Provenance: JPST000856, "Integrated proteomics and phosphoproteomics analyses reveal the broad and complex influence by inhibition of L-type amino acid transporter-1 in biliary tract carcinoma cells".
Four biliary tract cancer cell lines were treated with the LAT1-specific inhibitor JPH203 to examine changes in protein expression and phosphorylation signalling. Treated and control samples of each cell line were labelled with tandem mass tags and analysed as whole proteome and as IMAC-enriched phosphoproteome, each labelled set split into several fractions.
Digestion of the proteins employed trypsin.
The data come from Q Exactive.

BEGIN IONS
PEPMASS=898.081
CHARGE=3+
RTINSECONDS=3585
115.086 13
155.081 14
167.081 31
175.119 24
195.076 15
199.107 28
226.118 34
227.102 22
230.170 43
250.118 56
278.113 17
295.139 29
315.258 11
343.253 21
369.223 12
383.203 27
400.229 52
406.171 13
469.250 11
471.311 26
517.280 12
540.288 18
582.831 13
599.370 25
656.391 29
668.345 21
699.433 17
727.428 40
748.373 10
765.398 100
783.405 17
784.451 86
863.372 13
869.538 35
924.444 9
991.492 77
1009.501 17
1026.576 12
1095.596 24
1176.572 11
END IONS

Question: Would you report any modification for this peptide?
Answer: Yep: a TMT 6/10/11-plex tag on the N-terminus, phosphorylation on S9 and phosphorylation on S20.

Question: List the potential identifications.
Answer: [+229.1629]-LQQGAGLES[+79.9663]PQGQPEPGAAS[+79.9663]PQR (99%)

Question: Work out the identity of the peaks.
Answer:
| m/z | ion |
|---|---|
| 155.081 | internal-PG |
| 175.119 | y1 |
| 199.107 | internal-PE-CO |
| 226.118 | internal-PQ |
| 227.102 | internal-PE |
| 230.170 | cleaved tag |
| 315.258 | a1 |
| 343.253 | b1 |
| 383.203 | y3-NH3 |
| 400.229 | y3 |
| 469.250 | y4-H3PO4 |
| 471.311 | b2 |
| 540.288 | y5-H3PO4 |
| 599.370 | b3 |
| 656.391 | b4 |
| 668.345 | y7-H3PO4 |
| 699.433 | a5 |
| 727.428 | b5 |
| 765.398 | y8-H3PO4 |
| 784.451 | b6 |
| 863.372 | y8 |
| 991.492 | y10-H3PO4 |
| 1026.576 | b8 |
| 1095.596 | b9-H3PO4 |

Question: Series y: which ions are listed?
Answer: y1, y3 and y8.